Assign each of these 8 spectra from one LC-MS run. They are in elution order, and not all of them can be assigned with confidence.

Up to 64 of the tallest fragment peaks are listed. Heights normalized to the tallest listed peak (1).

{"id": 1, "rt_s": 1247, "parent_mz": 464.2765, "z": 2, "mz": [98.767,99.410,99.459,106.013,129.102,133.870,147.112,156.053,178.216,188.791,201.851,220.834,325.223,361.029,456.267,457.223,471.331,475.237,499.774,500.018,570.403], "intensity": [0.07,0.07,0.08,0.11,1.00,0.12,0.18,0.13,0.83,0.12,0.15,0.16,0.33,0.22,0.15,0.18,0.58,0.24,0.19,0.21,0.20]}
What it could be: none found
Measured neutral mass: 926.538 Da

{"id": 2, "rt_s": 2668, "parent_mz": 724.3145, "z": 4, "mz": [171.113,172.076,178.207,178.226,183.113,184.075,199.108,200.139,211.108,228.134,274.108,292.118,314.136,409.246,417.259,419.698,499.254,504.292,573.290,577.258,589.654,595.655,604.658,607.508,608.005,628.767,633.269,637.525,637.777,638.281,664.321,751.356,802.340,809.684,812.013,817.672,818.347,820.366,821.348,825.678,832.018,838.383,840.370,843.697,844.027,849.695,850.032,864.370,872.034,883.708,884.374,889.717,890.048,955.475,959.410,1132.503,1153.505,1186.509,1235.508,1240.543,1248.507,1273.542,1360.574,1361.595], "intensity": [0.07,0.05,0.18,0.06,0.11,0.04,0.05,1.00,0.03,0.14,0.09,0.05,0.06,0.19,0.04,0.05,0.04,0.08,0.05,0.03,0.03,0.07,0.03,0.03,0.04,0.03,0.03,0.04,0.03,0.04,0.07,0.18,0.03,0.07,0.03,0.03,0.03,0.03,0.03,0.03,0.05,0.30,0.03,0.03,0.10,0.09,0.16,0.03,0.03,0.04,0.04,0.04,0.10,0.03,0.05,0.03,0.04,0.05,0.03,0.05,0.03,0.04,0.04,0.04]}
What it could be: unassigned
Measured neutral mass: 2893.229 Da

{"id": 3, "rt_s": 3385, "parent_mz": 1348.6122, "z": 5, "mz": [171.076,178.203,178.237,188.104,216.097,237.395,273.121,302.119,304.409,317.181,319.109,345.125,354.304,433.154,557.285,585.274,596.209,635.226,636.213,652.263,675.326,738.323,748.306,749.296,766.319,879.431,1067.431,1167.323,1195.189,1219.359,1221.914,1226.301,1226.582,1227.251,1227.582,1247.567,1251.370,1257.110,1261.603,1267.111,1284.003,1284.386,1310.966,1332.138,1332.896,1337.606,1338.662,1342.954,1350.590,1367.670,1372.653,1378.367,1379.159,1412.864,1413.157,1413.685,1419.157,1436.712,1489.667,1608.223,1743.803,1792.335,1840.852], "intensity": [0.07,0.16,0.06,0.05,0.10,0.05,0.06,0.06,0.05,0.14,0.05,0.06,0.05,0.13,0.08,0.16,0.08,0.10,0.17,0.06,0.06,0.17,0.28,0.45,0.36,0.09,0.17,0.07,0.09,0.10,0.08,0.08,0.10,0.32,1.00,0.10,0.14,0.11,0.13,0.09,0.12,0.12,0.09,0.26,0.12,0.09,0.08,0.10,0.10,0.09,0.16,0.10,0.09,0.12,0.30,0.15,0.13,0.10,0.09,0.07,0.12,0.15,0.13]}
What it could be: no peptide assigned
Measured neutral mass: 6738.025 Da

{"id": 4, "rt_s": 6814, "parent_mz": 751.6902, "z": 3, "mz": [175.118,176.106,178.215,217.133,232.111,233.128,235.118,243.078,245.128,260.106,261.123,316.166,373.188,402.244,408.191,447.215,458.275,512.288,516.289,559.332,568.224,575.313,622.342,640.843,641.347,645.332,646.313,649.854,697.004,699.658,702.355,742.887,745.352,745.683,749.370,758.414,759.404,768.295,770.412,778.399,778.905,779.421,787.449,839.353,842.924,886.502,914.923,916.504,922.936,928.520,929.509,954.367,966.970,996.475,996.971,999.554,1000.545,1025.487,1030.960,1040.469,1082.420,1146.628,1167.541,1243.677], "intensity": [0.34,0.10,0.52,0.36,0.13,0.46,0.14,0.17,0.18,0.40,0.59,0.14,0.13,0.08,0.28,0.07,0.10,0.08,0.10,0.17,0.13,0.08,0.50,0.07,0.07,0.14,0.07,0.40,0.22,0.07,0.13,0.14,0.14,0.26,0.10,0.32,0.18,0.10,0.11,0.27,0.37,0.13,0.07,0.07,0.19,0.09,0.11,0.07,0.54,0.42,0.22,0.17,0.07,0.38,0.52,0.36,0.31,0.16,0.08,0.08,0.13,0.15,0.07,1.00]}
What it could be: no peptide assigned
Measured neutral mass: 2252.049 Da
A peptide near this m/z would explain some peaks: VC[Carbamidomethyl]PFAGILENGAVR/2 at m/z 751.89, with 175.118 y1; 260.106 b2; 402.244 y4; 516.289 y5; 645.332 y6; 758.414 y7; 928.520 y9; 999.554 y10; 1146.628 y11; 1243.677 y12

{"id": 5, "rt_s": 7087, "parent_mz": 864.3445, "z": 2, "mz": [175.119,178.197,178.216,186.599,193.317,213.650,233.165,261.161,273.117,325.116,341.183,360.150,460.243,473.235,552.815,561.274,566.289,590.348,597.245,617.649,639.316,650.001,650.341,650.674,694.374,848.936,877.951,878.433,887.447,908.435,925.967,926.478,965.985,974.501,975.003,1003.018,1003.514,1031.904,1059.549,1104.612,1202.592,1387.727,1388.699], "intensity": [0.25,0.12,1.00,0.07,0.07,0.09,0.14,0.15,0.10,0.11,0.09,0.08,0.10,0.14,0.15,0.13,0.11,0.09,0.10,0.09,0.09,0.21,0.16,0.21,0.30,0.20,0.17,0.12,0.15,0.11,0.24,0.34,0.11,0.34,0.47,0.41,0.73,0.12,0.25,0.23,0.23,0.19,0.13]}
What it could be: none found
Measured neutral mass: 1726.674 Da

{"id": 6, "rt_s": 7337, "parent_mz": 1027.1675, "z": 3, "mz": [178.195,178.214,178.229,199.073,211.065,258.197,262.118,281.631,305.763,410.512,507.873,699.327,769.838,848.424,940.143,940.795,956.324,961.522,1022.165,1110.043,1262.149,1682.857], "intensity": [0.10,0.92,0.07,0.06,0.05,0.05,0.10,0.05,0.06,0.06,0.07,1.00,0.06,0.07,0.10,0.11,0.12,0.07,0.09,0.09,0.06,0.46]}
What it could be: unknown
Measured neutral mass: 3078.481 Da

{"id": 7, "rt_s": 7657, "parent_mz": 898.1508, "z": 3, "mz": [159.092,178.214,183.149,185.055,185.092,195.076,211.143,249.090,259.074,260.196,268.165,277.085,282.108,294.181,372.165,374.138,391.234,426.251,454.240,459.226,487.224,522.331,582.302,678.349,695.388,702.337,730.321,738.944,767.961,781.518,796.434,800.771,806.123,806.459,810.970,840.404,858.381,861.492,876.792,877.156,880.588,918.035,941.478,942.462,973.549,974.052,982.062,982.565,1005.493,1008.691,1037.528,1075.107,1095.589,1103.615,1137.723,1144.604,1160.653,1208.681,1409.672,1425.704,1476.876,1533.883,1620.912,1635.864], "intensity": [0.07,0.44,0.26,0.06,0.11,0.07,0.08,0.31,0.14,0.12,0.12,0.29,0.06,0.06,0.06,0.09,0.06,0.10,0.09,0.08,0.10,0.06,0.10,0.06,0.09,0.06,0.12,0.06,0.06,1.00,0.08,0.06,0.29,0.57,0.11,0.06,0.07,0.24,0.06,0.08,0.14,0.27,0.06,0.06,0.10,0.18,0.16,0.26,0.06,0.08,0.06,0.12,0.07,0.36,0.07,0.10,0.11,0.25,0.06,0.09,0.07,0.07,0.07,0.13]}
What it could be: no confident match
Measured neutral mass: 2691.431 Da

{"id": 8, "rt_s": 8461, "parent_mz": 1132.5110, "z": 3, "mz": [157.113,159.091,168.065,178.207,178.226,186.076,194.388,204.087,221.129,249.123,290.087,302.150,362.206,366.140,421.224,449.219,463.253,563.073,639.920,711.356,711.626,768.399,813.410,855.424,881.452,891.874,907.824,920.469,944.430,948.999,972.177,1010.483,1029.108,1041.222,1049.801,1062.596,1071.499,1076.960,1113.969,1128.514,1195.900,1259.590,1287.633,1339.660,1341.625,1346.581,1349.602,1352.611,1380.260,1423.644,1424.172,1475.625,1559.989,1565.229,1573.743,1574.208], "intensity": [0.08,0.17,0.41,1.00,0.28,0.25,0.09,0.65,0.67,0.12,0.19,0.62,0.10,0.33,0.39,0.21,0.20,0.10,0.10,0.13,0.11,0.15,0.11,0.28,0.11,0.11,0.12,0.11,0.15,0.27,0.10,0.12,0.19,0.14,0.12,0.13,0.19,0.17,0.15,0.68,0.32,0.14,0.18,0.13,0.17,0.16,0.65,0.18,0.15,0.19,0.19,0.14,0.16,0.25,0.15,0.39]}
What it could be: unknown
Measured neutral mass: 3394.511 Da

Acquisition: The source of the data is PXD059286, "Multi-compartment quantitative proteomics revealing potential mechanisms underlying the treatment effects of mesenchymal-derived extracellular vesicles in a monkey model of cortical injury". Species of origin: Macaca mulatta. Conditions of this sample: material: depleted plasma; health: cortical injury of primary motor cortex; time: 14 days after injury (before second infusion). Digestion was done with trypsin. Acquisition: HCD on Orbitrap Fusion Lumos.